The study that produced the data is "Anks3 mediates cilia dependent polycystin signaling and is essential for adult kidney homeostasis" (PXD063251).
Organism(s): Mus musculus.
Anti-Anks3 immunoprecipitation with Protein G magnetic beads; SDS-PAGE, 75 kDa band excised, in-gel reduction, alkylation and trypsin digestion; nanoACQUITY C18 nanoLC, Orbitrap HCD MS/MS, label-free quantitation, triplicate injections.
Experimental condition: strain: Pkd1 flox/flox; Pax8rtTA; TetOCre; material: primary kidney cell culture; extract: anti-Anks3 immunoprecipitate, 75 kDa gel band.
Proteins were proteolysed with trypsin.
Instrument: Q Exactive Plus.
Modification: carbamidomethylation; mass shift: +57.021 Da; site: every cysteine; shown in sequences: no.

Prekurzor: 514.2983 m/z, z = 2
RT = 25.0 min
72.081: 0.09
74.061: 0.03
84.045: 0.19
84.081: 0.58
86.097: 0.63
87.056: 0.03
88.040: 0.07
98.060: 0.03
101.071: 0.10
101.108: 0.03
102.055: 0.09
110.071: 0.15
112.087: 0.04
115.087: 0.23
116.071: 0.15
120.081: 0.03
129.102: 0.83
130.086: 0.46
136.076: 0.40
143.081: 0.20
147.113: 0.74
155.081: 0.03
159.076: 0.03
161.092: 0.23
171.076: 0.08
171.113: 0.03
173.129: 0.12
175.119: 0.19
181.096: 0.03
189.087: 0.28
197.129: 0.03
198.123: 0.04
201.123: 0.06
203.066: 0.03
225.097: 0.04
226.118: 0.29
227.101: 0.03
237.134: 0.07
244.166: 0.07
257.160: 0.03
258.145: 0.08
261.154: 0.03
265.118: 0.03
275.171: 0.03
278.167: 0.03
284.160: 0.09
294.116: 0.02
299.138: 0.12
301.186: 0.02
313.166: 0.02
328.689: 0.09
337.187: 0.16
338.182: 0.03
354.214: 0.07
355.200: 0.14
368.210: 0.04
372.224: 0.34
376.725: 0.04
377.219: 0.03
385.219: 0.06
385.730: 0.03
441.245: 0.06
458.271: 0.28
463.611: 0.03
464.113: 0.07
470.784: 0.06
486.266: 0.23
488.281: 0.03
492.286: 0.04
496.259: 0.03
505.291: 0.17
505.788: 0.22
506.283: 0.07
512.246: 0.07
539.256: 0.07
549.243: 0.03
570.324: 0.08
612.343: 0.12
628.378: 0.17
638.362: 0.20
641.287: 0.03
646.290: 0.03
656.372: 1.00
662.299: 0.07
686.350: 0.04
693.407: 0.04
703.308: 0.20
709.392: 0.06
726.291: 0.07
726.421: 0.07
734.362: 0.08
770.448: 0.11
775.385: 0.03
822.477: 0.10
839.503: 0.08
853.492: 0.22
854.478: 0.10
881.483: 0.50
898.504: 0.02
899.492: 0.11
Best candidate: STLRPTPQK
Est. probability: 99%
Chemical formula: C44H78N14O14; Calculated mass: 1026.5822 Da; Precursor error: -0.1 ppm; Order taken from the database: none
Ions assigned: {"656.372": "b6", "129.102": "y1-H2O", "147.113": "y1", "86.097": "immonium L/I", "84.081": "immonium K-NH3", "881.483": "b8", "130.086": "y1-NH3", "372.224": "y3", "226.118": "int(PQ)", "458.271": "b4", "189.087": "b2", "161.092": "a2", "505.788": "parent-NH3++", "853.492": "a8", "638.362": "b6-H2O", "84.045": "immonium Q-NH3", "505.291": "parent-H2O++", "628.378": "a6", "355.200": "y3-NH3", "101.071": "immonium Q", "822.477": "y7-NH3", "284.160": "b3-H2O", "328.689": "b6++", "570.324": "y5", "258.145": "y2-NH3", "839.503": "y7", "171.076": "b2-H2O", "726.421": "y6", "354.214": "y3-H2O", "709.392": "y6-NH3", "470.784": "y8++", "441.245": "b8++", "112.087": "immonium R-NH3", "368.210": "b7-H2O++", "198.123": "int(PQ-CO)", "257.160": "y2-H2O", "275.171": "y2", "74.061": "immonium T", "101.108": "immonium K", "377.219": "b7++", "278.167": "b5++"}